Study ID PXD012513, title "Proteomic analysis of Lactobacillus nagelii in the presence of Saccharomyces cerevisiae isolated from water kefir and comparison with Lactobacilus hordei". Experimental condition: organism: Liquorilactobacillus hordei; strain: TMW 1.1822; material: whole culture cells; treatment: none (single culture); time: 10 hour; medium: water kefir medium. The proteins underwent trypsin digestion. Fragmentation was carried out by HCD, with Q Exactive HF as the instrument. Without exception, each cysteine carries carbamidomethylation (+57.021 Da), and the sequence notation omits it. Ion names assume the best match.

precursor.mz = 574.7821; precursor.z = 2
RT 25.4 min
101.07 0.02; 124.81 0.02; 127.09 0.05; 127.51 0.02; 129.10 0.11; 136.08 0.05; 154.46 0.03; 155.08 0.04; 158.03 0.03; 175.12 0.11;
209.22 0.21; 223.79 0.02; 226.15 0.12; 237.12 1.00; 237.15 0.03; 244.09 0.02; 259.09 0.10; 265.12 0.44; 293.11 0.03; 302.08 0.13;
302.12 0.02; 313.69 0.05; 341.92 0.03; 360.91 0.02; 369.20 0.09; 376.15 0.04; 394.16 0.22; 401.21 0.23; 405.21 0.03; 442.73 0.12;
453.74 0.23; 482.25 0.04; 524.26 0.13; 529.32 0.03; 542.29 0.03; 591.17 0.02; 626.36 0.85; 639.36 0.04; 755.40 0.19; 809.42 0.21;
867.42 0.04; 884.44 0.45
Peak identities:
- y1 +R, 175.12
- y3 +PE, 401.21
- y5 +PK, 626.36
- y5++, 313.69
- y6 +E, 755.40
- y7 +E, 884.44
- y7++, 442.73
- y8++ +Y, 524.26
- b2 +TY, 265.12
- b3 +E, 394.16
- y6-H2O++, 369.20
- y7-NH3, 867.42
- b3-H2O, 376.15
- a2, 237.12
- int(PK), 226.15
- int(EE), 259.09
- int(YE), 293.11
- imm Y, 136.08
Peptide call: TYEEPKPER (0.99)
Modifications: none
Chemical formula: C50H77N13O18
Precursor mass error: -1.1 ppm
Intensity explained: 75%
Protein's organism: Liquorilactobacillus hordei
Observed mass: 1147.550 Da